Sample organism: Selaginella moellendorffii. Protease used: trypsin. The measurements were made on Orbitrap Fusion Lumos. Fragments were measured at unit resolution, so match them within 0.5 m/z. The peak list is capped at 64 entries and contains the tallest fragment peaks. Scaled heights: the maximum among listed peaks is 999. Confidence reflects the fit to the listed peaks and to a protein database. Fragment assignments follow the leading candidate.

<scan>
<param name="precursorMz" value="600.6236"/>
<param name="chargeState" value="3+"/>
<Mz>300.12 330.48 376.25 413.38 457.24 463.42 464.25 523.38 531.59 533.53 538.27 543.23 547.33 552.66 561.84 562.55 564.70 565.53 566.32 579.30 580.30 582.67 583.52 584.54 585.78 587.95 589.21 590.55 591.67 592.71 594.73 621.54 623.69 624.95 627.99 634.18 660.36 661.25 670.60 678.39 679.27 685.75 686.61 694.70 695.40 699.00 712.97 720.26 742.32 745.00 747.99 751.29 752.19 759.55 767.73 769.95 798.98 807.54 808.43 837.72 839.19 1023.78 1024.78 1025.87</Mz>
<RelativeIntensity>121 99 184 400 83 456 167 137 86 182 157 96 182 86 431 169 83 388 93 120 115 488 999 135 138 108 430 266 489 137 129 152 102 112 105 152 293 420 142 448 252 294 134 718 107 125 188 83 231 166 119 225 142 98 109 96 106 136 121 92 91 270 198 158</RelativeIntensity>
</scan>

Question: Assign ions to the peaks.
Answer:
376.25 y3
463.42 y4
621.54 y6
678.39 y7
694.70 y13++
751.29 y14++
807.54 y15++
413.38 b4
561.84 b10++
590.55 b11++
634.18 b12++
712.97 b14++
464.25 y4 isotope
679.27 y7 isotope

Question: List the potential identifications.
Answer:
1. DALLDFYNAVGSASSNR - firm

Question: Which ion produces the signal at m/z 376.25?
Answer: The peak at m/z 376.25 is assigned to y3, which represents the last 3 residues (SNR), charge 1+.

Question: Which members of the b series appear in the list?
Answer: b4, b10, b11, b12 and b14.

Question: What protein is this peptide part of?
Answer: Protein kinase domain-containing protein (SELMODRAFT_270002, D8TBM2), residues 32 to 48 (shared; other genes: 1).

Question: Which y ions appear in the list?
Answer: y3, y4, y6, y7, y13, y14 and y15.